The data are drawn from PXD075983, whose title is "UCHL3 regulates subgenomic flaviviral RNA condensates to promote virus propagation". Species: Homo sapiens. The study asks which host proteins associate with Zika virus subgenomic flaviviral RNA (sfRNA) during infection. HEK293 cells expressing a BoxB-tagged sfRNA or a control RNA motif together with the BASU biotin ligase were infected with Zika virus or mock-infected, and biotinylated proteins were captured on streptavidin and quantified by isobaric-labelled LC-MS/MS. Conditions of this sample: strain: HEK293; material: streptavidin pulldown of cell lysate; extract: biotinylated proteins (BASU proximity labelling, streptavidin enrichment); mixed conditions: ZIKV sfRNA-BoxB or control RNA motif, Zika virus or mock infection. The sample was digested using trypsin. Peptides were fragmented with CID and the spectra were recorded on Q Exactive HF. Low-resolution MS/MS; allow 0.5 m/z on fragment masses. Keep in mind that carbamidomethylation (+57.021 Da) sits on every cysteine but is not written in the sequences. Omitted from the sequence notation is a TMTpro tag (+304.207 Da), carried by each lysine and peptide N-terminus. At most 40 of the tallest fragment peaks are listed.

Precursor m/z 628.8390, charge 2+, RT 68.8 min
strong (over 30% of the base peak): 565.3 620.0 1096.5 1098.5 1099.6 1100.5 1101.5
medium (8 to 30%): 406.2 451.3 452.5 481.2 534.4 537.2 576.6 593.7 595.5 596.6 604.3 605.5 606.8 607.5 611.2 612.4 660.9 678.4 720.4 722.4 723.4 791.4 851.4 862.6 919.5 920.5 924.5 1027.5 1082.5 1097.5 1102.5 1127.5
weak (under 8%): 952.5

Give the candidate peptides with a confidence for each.
TQWAQYR, 99%

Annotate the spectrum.
m/z 537.2: y4+
m/z 723.4: y5+
m/z 851.4: y6+
m/z 406.2: b1+
m/z 534.4: b2+
m/z 720.4: b3+
m/z 791.4: b4+
m/z 919.5: b5+
m/z 1082.5: b6+
m/z 620.0: parent-H2O++
m/z 920.5: b5+ iso1

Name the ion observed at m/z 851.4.
m/z 851.4: y6+, the last 6 residues (QWAQYR), charge 1+.

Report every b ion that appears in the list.
b1, b2, b3, b4, b5 and b6.